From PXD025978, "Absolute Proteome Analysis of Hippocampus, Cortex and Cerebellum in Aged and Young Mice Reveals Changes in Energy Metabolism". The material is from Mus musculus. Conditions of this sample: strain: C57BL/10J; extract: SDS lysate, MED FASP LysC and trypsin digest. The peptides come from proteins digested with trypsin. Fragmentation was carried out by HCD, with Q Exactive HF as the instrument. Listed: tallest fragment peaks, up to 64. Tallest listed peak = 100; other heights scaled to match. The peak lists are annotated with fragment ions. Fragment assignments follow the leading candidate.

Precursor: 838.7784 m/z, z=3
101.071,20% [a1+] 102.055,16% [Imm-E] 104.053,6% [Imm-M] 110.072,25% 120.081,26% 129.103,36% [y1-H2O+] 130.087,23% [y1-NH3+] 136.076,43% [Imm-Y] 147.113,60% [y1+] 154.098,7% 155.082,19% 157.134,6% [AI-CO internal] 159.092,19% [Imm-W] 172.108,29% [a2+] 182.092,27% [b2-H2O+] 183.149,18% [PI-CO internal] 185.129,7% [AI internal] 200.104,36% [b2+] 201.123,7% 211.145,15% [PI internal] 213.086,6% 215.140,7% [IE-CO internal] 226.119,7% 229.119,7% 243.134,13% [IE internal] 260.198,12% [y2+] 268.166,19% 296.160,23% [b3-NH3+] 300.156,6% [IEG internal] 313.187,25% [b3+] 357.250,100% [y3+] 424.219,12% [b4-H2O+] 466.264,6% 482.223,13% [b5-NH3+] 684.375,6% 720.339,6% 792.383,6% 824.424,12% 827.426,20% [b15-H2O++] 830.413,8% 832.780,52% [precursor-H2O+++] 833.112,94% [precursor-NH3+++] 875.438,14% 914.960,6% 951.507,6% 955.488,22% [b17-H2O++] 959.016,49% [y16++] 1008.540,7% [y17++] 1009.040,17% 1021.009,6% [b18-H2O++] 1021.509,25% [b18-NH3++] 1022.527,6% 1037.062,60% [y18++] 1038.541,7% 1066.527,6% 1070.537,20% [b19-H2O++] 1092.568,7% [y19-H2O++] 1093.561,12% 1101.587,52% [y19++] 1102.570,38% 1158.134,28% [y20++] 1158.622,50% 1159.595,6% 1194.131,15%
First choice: QAIEGVGNLRLGYWNQQMVPIK
ID confidence: 90%
Modified residues: none
Theoretical neutral mass: 2513.3213 Da
Share of listed intensity explained: 74%
Bonds covered: 8 of 21
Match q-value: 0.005
Observed mass: 2513.313 Da